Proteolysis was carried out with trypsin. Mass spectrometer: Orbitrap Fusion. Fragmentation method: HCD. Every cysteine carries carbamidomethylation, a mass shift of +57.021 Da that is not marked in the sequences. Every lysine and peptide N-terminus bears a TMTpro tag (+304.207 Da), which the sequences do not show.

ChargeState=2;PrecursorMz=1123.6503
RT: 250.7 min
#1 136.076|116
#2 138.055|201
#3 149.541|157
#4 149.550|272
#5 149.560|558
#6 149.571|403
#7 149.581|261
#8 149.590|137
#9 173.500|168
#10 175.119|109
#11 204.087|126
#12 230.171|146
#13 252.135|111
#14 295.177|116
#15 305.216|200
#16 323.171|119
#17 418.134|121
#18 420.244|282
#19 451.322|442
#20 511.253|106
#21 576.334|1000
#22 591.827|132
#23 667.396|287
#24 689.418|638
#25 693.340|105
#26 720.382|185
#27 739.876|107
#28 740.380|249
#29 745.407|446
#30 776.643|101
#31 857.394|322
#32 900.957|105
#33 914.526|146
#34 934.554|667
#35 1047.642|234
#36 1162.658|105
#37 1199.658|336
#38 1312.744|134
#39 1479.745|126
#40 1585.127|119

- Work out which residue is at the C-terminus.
  Lysine, written K.

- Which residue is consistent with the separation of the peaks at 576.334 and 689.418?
  A difference of 113.084 is observed; it matches leucine or isoleucine (L/I), residue mass 113.084.

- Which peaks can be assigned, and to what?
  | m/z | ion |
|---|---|
| 451.322 | y(1) +K |
| 667.396 | y(3) +SE |
| 934.554 | y(6) +PAV |
| 1047.642 | y(7) +L |
| 1162.658 | y(8) +D |
| 576.334 | b(3) +GVN(+0.98) |
| 689.418 | b(4) +L |
| 914.526 | b(7) +PGA |
| 1199.658 | b(10) +AVD |
| 1312.744 | b(11) +L |
| 511.253 | internal PGAAVD |
| 305.216 | whole tag |

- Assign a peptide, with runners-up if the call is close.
  GVN(+0.98)LPGAAVDLPAVSEK, probability 95%

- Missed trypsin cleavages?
  No.

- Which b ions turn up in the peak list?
  b3, b4, b7, b10 and b11.